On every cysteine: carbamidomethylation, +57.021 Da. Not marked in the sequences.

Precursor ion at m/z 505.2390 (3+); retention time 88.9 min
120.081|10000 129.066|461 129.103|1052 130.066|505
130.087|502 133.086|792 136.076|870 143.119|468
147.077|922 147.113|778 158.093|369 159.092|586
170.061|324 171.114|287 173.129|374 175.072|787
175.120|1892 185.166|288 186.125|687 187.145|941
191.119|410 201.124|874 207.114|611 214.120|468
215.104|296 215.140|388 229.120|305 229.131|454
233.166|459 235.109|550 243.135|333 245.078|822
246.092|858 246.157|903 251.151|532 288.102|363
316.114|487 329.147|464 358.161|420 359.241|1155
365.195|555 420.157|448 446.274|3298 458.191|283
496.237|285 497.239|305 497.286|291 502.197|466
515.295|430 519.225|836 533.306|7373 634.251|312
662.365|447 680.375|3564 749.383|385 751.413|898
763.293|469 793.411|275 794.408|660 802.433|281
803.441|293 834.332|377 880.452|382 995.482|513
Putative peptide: SSMNVDEAFSSLAR - 99%
Calculated monoisotopic mass: 1512.6879 Da; Error: +4.8 ppm; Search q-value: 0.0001; Source protein: Ras-related protein Rab-13 (RAB13, P51153); Protein positions: 154-167; Protein's organism: Homo sapiens; Residues the ladder does not order: M3-N4
Ion assignments: imm(F) = 120.081, a2 = 147.077, y1-NH3 = 158.093, internal SL-CO = 173.129, b2 = 175.072, y1 = 175.120, internal NV-CO = 186.125, internal SL = 201.124, internal FS-CO = 207.114, internal NV = 214.120, internal VD = 215.104, y2-NH3 = 229.131, internal FS = 235.109, internal DE = 245.078, internal MN = 246.092, y2 = 246.157, b3-H2O = 288.102, internal DEA = 316.114, internal NVD = 329.147, y3 = 359.241, b4 = 420.157, y4 = 446.274, internal NVDE = 458.191, b5-NH3 = 502.197, y5-H2O = 515.295, b5 = 519.225, y5 = 533.306, b6 = 634.251, y6-H2O = 662.365, y6 = 680.375, y7 = 751.413, b7 = 763.293, b8 = 834.332, y8 = 880.452, y9 = 995.482

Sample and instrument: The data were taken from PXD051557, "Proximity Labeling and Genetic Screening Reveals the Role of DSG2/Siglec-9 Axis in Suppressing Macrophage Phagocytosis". Organism of origin: Homo sapiens. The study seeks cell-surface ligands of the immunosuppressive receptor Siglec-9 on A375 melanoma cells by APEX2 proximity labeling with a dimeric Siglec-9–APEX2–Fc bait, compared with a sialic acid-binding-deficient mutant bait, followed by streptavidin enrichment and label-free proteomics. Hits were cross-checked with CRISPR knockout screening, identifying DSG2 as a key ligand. Sample details: strain: A375 melanoma cell line; material: cells; extract: streptavidin enrichment of biotinylated proteins. The digest was prepared with trypsin. Spectra were acquired by HCD fragmentation; the instrument was Q Exactive.